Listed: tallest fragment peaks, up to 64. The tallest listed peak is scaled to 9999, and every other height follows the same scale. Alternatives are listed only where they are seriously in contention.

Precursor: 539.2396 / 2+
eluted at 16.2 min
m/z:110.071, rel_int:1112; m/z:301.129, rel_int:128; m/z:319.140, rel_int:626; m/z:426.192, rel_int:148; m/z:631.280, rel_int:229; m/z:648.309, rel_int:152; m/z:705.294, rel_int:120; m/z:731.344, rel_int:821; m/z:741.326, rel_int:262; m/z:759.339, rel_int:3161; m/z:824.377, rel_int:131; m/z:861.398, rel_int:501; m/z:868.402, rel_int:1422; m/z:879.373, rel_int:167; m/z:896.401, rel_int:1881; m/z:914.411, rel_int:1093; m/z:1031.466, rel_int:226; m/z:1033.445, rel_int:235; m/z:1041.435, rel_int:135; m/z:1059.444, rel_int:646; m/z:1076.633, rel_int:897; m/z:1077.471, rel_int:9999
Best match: TDRGGGSQHY, confident, 99%
Mods: none; Chemical formula: C43H64N16O17; Mass error: +1.0 ppm; Explained intensity: 85%; Bonds covered: 5 of 9; Protein: SAFB-like transcription modulator (SLTM, Q9NWH9); Position in protein: 938-947; Protein's organism: Homo sapiens; Order taken from the database: T1-D2, G4-S7
Annotation:
m/z:110.071, rel_int:1112, ann:H immonium; m/z:301.129, rel_int:128, ann:y2-H2O; m/z:319.140, rel_int:626, ann:y2; m/z:426.192, rel_int:148, ann:unknown; m/z:631.280, rel_int:229, ann:b7; m/z:648.309, rel_int:152, ann:unknown; m/z:705.294, rel_int:120, ann:y7; m/z:731.344, rel_int:821, ann:a8; m/z:741.326, rel_int:262, ann:b8-H2O; m/z:759.339, rel_int:3161, ann:b8; m/z:824.377, rel_int:131, ann:unknown; m/z:861.398, rel_int:501, ann:y8; m/z:868.402, rel_int:1422, ann:a9; m/z:879.373, rel_int:167, ann:b9-NH3; m/z:896.401, rel_int:1881, ann:b9; m/z:914.411, rel_int:1093, ann:unknown; m/z:1031.466, rel_int:226, ann:unknown; m/z:1033.445, rel_int:235, ann:unknown; m/z:1041.435, rel_int:135, ann:unknown; m/z:1059.444, rel_int:646, ann:unknown; m/z:1076.633, rel_int:897, ann:unknown; m/z:1077.471, rel_int:9999, ann:precursor

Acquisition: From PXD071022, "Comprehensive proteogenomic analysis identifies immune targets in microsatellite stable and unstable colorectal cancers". Biological source: Homo sapiens. Sample conditions: material: primary tumor tissue (large intestine); clinical group: colorectal adenocarcinoma; extract: HLA class I peptides (W6/32 immunoprecipitation). No digest: the peptides were measured without adding a protease. The instrument used was Orbitrap Ascend.